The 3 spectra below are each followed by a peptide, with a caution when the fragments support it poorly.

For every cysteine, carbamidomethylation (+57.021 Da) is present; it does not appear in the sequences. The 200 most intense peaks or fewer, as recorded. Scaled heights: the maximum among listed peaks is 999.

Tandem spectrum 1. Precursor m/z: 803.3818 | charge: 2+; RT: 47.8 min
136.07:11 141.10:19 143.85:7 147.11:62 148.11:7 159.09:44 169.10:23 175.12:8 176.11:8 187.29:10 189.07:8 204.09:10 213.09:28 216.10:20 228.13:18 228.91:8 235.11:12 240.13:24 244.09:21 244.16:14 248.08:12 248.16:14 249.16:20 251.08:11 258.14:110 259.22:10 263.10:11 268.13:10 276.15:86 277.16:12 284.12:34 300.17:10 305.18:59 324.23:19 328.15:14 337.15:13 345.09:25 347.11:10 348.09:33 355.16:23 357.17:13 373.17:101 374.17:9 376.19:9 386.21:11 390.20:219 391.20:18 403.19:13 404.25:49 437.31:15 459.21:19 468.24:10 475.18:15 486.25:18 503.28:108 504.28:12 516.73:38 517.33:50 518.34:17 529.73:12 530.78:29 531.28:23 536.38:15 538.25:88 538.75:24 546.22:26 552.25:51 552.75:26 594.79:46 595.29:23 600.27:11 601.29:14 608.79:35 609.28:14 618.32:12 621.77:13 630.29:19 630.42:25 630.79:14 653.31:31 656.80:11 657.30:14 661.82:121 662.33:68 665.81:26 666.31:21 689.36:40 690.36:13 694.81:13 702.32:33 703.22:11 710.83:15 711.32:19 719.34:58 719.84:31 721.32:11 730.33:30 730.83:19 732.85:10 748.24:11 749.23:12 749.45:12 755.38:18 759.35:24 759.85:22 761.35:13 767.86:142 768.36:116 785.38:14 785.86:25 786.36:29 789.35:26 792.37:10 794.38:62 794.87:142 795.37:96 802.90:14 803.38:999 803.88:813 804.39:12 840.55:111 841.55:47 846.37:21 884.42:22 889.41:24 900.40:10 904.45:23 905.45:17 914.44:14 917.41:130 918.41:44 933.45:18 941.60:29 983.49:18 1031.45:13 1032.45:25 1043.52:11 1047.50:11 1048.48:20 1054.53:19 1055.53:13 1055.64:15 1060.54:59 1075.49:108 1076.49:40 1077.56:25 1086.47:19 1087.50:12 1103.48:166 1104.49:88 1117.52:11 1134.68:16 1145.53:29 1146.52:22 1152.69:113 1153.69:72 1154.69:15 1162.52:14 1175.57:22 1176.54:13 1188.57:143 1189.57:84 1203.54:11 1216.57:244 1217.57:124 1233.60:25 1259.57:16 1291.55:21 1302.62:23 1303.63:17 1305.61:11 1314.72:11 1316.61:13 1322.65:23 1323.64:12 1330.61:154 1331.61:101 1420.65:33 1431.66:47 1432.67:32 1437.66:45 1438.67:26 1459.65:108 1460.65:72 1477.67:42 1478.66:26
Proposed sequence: APDFDRSQWLNEK
Confidence in the match: 0.99
Alternative assignments: none close
Calculated mass: 1604.7583 Da | Mass error: -5.8 ppm | Bonds covered: 12 of 12
Fragment assignments:
mz,ion
141.10,a2
147.11,y1
148.11,y1 iso1
159.09,imm. W
169.10,b2
213.09,int(PD)
216.10,int(SQ)
228.13,int(LN)
235.11,int(DF-CO)
244.09,int(NE)
258.14,y2-H2O
263.10,int(DF)
276.15,y2
277.16,y2 iso1
284.12,b3
300.17,int(WL)
357.17,int(LNE)
373.17,y3-NH3
374.17,y3-NH3 iso1
390.20,y3
391.20,y3 iso1
459.21,b8++
475.18,int(PDFD)
486.25,y4-NH3
503.28,y4
504.28,y4 iso1
530.78,y8++
531.28,y8++ iso1
546.22,b5
552.25,b9++
552.75,b9++ iso1
600.27,b10-NH3++
608.79,b10++
609.28,b10++ iso1
653.31,y10-NH3++
656.80,b11-H2O++
657.30,b11-H2O++ iso1
661.82,y10++
662.33,y10++ iso1
665.81,b11++
666.31,b11++ iso1
689.36,y5
690.36,y5 iso1
702.32,b6
710.83,y11-NH3++
711.32,y11-NH3++ iso1
719.34,y11++
719.84,y11++ iso1
721.32,b12-H2O++
730.33,b12++
730.83,b12++ iso1
759.35,y12-NH3++
759.85,y12-NH3++ iso1
761.35,a7
767.86,y12++
768.36,y12++ iso1
789.35,b7
794.38,prec-H2O++
794.87,prec-NH3++
795.37,prec-NH3++ iso1
803.38,prec++
803.88,prec++ iso1
889.41,a8
904.45,y7
905.45,y7 iso1
917.41,b8
918.41,b8 iso1
1043.52,y8-NH3
1060.54,y8
1075.49,a9
1076.49,a9 iso1
1086.47,b9-NH3
1103.48,b9
1104.49,b9 iso1
1175.57,y9
1188.57,a10
1189.57,a10 iso1
1216.57,b10
1217.57,b10 iso1
1302.62,a11
1303.63,a11 iso1
1305.61,y10-NH3
1322.65,y10
1323.64,y10 iso1
1330.61,b11
1331.61,b11 iso1
1420.65,y11-NH3
1431.66,a12
1432.67,a12 iso1
1437.66,y11
1438.67,y11 iso1
1459.65,b12
1460.65,b12 iso1

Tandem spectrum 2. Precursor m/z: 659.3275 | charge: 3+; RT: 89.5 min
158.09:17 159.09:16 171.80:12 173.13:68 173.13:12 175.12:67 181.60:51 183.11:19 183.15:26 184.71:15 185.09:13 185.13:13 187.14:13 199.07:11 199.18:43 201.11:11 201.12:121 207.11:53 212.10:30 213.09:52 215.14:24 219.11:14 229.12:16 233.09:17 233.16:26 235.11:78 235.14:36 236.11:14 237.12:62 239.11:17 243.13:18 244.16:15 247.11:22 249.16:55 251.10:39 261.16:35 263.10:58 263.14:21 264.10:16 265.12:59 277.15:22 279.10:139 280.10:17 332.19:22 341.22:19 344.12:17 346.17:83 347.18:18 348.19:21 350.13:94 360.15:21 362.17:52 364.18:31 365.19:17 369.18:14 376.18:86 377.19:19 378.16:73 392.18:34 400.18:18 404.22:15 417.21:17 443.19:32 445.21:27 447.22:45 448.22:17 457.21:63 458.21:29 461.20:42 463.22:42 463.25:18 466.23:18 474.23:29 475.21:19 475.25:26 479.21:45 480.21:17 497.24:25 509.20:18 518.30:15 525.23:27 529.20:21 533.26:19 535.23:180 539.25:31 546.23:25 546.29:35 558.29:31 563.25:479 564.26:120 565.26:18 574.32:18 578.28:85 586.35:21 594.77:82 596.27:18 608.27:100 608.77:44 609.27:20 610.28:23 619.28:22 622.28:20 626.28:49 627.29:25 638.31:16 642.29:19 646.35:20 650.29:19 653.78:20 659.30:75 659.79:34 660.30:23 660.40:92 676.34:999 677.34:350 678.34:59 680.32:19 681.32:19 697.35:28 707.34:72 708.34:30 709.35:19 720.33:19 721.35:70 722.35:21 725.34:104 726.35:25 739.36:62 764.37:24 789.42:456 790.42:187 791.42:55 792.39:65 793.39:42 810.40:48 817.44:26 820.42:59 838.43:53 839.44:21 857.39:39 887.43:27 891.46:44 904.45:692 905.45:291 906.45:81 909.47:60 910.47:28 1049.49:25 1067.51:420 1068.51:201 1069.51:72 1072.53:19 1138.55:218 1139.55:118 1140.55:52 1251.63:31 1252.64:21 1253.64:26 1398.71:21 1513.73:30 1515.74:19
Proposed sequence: VTYVDFLAYDILD(-h2o)QYR
Confidence in the match: 0.85
Alternative assignments: anything else (confidence 0.15)
Calculated mass: 1974.9727 Da | Mass error: -6.1 ppm | Bonds covered: 12 of 15
Fragment assignments:
mz,ion
158.09,y1-NH3
173.13,a2
175.12,y1
183.11,b2-H2O
185.13,int(LA)
201.12,b2
207.11,int(AY-CO)
229.12,int(DI)
233.16,int(FL-CO)
235.11,int(AY)
235.14,int(YV-CO)
236.11,int(AY) iso1
237.12,int(TY-CO)
247.11,int(TY-H2O)
251.10,int(YD-CO)
261.16,int(FL)
263.10,int(DF)
263.14,int(YV)
264.10,int(DF) iso1
265.12,int(TY)
279.10,int(YD)
280.10,int(YD) iso1
332.19,int(FLA)
346.17,b3-H2O
347.18,b3-H2O iso1
348.19,int(LAY)
350.13,int(AYD)
362.17,int(VDF)
364.18,b3
376.18,int(DFL)
377.19,int(DFL) iso1
378.16,int(YVD)
392.18,int(YDI)
447.22,int(DFLA)
448.22,int(DFLA) iso1
463.22,int(LAYD)
463.25,b4
475.25,int(VDFL)
479.21,int(TYVD)
480.21,int(TYVD) iso1
525.23,int(YVDF)
546.23,y4-NH3
563.25,y4
564.26,y4 iso1
565.26,y4 iso2
578.28,b5
676.34,y5
677.34,y5 iso1
678.34,y5 iso2
697.35,a6
707.34,b6-H2O
708.34,b6-H2O iso1
725.34,b6
726.35,b6 iso1
789.42,y6
790.42,y6 iso1
791.42,y6 iso2
820.42,b7-H2O
838.43,b7
839.44,b7 iso1
887.43,y7-NH3
891.46,b8-H2O
904.45,y7
905.45,y7 iso1
906.45,y7 iso2
909.47,b8
910.47,b8 iso1
1049.49,y8-H2O
1067.51,y8
1068.51,y8 iso1
1069.51,y8 iso2
1072.53,b9
1138.55,y9
1139.55,y9 iso1
1140.55,y9 iso2
1251.63,y10
1252.64,y10 iso1
1253.64,y10 iso2
1398.71,y11
1513.73,y12

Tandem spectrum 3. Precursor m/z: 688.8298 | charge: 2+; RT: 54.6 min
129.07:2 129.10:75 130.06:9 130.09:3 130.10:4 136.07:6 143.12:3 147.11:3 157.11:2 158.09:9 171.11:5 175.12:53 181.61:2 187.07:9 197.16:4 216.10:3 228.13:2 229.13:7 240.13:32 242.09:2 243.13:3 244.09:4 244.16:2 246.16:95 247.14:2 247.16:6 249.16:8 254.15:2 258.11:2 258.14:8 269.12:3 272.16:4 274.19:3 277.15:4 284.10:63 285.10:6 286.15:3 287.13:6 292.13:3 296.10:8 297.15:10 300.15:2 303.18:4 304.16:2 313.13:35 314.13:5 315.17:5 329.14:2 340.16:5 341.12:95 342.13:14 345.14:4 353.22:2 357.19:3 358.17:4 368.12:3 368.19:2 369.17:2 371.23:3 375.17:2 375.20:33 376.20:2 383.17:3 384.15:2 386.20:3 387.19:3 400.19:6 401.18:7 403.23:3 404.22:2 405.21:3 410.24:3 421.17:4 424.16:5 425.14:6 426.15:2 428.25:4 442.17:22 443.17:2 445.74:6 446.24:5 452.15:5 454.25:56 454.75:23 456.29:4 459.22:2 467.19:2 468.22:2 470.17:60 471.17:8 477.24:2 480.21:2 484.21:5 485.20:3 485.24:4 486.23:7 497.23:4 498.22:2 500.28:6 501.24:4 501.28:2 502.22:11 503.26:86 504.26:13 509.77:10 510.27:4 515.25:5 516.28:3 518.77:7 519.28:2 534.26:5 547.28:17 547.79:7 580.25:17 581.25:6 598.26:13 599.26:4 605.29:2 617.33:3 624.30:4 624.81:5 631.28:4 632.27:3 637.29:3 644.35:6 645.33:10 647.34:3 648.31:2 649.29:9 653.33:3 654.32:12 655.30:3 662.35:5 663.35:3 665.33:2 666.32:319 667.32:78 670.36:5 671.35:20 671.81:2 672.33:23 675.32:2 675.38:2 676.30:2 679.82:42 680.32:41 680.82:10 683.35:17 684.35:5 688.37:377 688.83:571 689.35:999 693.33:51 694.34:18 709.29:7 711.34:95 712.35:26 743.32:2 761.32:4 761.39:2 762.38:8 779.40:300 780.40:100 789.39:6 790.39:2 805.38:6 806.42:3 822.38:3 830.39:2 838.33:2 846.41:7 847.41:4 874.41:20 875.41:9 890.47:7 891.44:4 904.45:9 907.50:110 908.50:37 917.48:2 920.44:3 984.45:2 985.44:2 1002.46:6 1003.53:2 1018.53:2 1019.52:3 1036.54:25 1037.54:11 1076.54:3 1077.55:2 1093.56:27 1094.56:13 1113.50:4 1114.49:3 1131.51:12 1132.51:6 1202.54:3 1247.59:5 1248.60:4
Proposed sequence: WN(-nh3)GEKLYQEAR
Confidence in the match: 0.60
Alternative assignments: N(-nh3)WGEKLYQEAR (confidence 0.15); anything else (confidence 0.25)
Fragment assignments under the best match:
mz,ion
136.07,imm. Y
157.11,y1-H2O
158.09,y1-NH3
175.12,y1
187.07,int(GE)
229.13,y2-NH3
240.13,int(EK-H2O)
246.16,y2
247.16,y2 iso1
249.16,int(LY-CO)
258.11,int(QE)
258.14,int(EK)
277.15,int(LY)
284.10,b2
285.10,b2 iso1
292.13,int(YQ)
297.15,int(GEK-H2O)
313.13,a3
314.13,a3 iso1
315.17,int(GEK)
329.14,int(QEA)
341.12,b3
342.13,b3 iso1
353.22,int(EKL-H2O)
357.19,y3-H2O
358.17,y3-NH3
371.23,int(EKL)
375.20,y3
376.20,y3 iso1
405.21,int(LYQ)
421.17,int(YQE)
428.25,int(GEKL)
442.17,a4
443.17,a4 iso1
445.74,y7-NH3++
446.24,y7-NH3++ iso1
452.15,b4-H2O
454.25,y7++
454.75,y7++ iso1
470.17,b4
471.17,b4 iso1
485.24,y4-H2O
486.23,y4-NH3
503.26,y4
504.26,y4 iso1
509.77,y8-H2O++
510.27,y8-H2O++ iso1
518.77,y8++
519.28,y8++ iso1
534.26,int(LYQE)
547.28,y9++
547.79,y9++ iso1
580.25,b5-H2O
581.25,b5-H2O iso1
598.26,b5
599.26,b5 iso1
648.31,y5-H2O
649.29,y5-NH3
666.32,y5
667.32,y5 iso1
679.82,prec-H2O++
680.32,prec-H2O++ iso1
680.82,prec-H2O++ iso2
683.35,a6
684.35,a6 iso1
688.83,prec++
693.33,b6-H2O
694.34,b6-H2O iso1
711.34,b6
712.35,b6 iso1
761.39,y6-H2O
762.38,y6-NH3
779.40,y6
780.40,y6 iso1
846.41,a7
847.41,a7 iso1
874.41,b7
875.41,b7 iso1
890.47,y7-NH3
907.50,y7
908.50,y7 iso1
984.45,b8-H2O
985.44,b8-NH3
1002.46,b8
1018.53,y8-H2O
1019.52,y8-NH3
1036.54,y8
1037.54,y8 iso1
1076.54,y9-NH3
1077.55,y9-NH3 iso1
1093.56,y9
1094.56,y9 iso1
1113.50,b9-H2O
1114.49,b9-NH3
1131.51,b9
1132.51,b9 iso1
1202.54,b10

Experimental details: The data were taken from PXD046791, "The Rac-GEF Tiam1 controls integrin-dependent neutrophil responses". Sample species: Mus musculus. Proteins were subjected to digestion with trypsin. These are HCD spectra acquired on Orbitrap Fusion Lumos.